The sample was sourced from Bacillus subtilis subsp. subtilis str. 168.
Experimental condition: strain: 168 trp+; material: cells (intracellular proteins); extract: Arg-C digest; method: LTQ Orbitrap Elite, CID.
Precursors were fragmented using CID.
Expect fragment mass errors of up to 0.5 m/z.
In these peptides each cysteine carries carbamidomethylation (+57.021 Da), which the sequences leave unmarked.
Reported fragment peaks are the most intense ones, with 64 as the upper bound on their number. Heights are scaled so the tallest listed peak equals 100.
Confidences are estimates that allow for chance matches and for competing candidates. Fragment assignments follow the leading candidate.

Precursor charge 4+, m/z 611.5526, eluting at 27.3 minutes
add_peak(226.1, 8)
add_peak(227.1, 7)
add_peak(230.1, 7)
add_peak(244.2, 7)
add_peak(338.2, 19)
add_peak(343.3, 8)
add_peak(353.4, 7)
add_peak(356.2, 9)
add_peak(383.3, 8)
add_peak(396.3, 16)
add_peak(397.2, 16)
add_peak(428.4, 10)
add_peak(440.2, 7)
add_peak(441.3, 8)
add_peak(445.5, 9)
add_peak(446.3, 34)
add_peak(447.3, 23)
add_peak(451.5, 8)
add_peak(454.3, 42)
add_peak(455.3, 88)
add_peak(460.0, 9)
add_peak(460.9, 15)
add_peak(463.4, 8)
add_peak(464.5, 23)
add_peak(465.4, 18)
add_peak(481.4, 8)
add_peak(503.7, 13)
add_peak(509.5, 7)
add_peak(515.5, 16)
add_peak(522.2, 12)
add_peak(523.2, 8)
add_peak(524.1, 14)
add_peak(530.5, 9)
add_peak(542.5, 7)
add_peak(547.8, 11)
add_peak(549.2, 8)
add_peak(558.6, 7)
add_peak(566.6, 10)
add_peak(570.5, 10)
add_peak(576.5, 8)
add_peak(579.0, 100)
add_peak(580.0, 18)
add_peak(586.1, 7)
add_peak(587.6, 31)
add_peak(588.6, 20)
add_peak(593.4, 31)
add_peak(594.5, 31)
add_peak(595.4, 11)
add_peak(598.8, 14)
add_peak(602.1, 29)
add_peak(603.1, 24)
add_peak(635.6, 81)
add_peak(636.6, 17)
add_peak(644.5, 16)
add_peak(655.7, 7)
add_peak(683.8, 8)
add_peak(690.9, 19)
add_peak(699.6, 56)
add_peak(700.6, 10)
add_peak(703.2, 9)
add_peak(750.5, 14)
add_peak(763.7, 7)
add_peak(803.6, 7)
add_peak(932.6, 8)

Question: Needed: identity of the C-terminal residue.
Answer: Arginine, written R.

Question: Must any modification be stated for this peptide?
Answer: No modifications to list.

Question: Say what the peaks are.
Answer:
y10++ 635.6
y11++ +Q 699.6
y12++ +Q 763.7
y12+++ 509.5
y13+++ +D 547.8
b8++ 460.0
b9++ +Q 524.1
b10++ +Q 587.6
b11++ +I 644.5
y2 or b3 338.2
y9++ or b10-H2O++ 579.0

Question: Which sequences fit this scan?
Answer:
1) TVHSYTNDQQILDLPHKDYR (99%)

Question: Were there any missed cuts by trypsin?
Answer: It contains 1, located after K17.

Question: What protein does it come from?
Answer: Glyceraldehyde-3-phosphate dehydrogenase 1 (gapA, P09124), residues 177 to 196.

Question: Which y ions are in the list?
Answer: y10, y11, y12 and y13.